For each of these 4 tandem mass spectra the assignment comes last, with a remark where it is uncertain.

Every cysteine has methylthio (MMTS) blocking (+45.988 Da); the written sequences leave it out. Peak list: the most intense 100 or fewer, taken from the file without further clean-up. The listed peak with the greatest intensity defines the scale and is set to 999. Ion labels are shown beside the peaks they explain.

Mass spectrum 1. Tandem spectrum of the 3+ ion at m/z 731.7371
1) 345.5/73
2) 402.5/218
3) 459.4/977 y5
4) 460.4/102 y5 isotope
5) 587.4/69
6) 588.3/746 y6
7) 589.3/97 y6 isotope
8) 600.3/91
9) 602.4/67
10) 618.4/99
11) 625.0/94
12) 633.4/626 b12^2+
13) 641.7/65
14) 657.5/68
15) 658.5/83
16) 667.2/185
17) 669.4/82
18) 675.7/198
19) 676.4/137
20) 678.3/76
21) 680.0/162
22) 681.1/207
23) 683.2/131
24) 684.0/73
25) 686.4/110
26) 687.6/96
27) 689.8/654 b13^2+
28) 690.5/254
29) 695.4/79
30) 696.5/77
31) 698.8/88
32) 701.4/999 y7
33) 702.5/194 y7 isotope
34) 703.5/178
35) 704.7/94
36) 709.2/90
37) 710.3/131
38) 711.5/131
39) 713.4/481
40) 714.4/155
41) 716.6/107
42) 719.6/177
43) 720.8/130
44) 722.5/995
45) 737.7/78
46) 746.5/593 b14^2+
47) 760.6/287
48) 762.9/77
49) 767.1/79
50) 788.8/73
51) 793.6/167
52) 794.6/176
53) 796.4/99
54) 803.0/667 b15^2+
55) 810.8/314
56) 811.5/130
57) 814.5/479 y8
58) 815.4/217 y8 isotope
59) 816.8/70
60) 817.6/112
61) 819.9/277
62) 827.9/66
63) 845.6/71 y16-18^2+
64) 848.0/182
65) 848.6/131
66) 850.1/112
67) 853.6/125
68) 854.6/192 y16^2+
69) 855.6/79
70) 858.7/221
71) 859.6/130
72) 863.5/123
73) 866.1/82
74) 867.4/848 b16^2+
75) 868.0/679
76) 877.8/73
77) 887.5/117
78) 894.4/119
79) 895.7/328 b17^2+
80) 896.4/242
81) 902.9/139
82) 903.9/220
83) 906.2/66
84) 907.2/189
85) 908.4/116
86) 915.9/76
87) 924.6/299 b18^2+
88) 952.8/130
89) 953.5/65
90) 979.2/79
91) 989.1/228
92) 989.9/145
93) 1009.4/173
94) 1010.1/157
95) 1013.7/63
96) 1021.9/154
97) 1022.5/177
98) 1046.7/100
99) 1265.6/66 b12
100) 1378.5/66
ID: IGENAPKPTIEDIILEGGGLR selected as M+1
Probability correct: 0.99
Calculated monoisotopic mass: 2191.1848 Da | Share of listed intensity explained: 40% | Bonds covered: 8 of 20

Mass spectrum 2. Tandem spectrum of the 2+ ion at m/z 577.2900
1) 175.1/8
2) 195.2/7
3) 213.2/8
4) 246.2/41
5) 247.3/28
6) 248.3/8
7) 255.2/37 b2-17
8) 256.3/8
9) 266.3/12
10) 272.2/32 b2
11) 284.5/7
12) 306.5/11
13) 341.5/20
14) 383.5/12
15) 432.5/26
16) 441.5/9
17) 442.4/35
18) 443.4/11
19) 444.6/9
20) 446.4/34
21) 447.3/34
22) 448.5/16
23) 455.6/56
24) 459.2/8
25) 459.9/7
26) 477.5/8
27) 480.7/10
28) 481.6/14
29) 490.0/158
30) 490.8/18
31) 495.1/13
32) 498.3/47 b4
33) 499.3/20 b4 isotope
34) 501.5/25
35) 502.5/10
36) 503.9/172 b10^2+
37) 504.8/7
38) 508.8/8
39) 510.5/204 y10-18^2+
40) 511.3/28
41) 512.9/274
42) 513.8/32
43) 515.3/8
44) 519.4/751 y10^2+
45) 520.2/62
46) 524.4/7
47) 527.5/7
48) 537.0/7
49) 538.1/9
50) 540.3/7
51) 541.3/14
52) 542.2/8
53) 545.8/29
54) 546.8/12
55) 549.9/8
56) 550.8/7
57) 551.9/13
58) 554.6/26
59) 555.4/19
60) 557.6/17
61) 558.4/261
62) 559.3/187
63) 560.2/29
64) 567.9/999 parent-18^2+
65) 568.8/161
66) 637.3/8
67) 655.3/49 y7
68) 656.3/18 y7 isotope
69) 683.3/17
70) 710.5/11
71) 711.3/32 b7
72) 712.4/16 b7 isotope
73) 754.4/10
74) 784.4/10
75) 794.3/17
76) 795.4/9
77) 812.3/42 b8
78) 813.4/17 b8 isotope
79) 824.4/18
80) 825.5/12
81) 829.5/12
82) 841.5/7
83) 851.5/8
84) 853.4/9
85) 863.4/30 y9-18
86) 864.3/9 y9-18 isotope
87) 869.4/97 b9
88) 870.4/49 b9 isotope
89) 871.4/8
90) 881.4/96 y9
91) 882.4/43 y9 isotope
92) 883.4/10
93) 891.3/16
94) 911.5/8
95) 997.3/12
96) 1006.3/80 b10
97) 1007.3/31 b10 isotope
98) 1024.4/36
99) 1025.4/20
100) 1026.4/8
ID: DRPEGGVTGHK selected as M+1
Probability correct: 0.99
Calculated monoisotopic mass: 1151.5683 Da | Share of listed intensity explained: 57% | Bonds covered: 7 of 10

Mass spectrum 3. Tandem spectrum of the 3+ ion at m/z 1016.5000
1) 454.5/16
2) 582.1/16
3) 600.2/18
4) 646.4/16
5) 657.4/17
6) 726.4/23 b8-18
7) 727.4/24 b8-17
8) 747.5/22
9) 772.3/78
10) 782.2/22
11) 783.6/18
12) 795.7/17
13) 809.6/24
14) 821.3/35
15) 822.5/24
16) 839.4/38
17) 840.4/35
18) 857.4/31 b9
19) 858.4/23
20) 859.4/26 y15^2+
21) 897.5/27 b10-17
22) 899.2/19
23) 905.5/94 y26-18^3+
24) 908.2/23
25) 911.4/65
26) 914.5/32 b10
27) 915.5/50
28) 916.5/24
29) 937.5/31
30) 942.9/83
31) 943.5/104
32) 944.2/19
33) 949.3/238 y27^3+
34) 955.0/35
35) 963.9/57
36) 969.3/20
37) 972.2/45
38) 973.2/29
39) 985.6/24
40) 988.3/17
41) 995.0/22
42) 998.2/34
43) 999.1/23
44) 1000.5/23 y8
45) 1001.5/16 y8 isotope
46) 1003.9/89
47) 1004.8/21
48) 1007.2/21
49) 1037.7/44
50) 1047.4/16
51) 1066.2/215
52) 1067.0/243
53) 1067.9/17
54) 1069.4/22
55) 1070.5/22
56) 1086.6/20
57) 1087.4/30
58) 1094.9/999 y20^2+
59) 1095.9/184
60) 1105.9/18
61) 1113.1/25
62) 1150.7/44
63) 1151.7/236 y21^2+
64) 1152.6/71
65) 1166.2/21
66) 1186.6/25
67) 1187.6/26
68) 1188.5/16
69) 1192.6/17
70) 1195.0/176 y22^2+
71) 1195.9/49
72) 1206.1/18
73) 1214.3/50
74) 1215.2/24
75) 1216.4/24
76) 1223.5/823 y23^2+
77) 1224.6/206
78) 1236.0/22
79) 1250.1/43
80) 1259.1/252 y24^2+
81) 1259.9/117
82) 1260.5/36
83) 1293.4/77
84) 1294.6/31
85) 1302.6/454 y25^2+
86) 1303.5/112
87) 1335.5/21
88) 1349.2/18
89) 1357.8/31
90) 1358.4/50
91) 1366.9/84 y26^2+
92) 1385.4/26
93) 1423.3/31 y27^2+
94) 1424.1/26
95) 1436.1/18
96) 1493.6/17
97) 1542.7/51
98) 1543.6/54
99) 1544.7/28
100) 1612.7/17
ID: TVLQSAGSIGGMIITTEAMIADHQDEN[+0.9840]NK selected as M+2
Probability correct: 0.40
Alternative assignments: TVLQSAGSIGGMIITTEAMIADHQDENN[+0.9840]K selected as M+2 (0.40); TVLQSAGSIGGMIITTEAMIADHQ[+0.9840]DENNK selected as M+2 (0.10)

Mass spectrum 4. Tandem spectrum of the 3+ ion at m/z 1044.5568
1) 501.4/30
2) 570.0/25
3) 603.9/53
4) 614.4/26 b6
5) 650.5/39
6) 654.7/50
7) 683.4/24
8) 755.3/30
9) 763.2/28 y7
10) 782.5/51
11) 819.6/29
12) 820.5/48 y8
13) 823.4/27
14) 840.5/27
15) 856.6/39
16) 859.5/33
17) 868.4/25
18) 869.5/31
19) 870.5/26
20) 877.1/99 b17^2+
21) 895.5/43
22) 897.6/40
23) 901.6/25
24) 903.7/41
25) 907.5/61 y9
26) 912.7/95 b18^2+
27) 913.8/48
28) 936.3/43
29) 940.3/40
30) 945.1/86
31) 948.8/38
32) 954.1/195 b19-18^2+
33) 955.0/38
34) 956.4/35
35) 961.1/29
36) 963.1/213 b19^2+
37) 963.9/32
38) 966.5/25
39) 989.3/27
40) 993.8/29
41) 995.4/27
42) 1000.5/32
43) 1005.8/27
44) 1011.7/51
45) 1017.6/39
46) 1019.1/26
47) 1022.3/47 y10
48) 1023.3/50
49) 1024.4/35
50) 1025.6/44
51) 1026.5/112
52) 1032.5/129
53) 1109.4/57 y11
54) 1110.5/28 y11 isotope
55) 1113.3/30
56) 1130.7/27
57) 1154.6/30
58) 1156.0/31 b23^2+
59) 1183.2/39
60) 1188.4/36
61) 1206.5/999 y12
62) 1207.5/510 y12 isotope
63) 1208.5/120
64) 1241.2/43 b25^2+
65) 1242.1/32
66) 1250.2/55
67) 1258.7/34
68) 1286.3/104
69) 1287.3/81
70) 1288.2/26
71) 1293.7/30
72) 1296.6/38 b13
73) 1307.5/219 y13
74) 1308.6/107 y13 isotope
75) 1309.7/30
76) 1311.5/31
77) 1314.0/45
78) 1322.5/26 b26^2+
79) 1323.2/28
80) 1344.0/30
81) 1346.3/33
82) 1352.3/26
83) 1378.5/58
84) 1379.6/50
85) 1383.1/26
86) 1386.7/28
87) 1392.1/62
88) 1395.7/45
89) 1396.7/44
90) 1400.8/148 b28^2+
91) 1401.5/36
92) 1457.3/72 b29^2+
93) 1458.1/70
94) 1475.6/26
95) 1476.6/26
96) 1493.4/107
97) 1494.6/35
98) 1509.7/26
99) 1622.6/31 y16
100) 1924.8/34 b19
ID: IKVVSSPDGTQALVIEDATPSDSGLYGVIAK selected as M+1
Probability correct: 0.99
Calculated monoisotopic mass: 3129.6445 Da | Share of listed intensity explained: 49% | Bonds covered: 15 of 30

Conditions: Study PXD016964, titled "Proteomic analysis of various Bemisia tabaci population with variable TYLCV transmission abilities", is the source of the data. The sample was prepared from Bemisia tabaci. Experimental condition: material: whole adult insects; medium: cotton seedlings. Proteolytic enzyme: trypsin. Source instrument: LTQ Orbitrap Velos. The fragment scans are low resolution (about ±0.5 m/z).